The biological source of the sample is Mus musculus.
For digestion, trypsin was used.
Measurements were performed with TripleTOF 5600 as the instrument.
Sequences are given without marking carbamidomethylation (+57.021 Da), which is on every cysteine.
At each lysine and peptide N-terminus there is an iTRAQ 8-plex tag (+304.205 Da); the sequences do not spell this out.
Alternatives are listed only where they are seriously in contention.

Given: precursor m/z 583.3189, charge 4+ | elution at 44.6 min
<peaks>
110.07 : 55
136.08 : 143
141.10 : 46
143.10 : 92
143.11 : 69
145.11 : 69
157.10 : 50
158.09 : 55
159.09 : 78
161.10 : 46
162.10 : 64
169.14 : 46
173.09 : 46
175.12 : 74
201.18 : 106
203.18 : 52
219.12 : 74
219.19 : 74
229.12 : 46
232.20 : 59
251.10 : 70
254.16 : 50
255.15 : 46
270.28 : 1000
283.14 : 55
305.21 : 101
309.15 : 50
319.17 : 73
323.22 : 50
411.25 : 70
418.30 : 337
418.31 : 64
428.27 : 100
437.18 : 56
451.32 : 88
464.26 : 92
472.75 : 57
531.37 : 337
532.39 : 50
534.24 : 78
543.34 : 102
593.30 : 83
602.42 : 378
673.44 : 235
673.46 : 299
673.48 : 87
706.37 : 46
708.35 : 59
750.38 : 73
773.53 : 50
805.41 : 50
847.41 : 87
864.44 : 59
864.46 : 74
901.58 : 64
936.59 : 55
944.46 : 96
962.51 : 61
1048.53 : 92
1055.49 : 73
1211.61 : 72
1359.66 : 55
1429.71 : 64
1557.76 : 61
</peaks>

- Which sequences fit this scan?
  {"LLAAVEAFYSPPSHDRPR": 0.99}

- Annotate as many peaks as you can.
  602.42 [b3]; 418.30 [b1]; 531.37 [b2]; 673.46 [b4]; 136.08 [immonium Y]; 428.27 [y3]; 944.46 [y8-NH3]; 1048.53 [y9]; 847.41 [y7-NH3]; 175.12 [y1]; 750.38 [y6-NH3]; 1211.61 [y10]; 411.25 [y3-NH3]; 1429.71 [y12]; 901.58 [b6]; 864.44 [y7]; 472.75 [y8-NH3++]; 437.18 [int PSHD]; 110.07 [immonium H]; 158.09 [y1-NH3]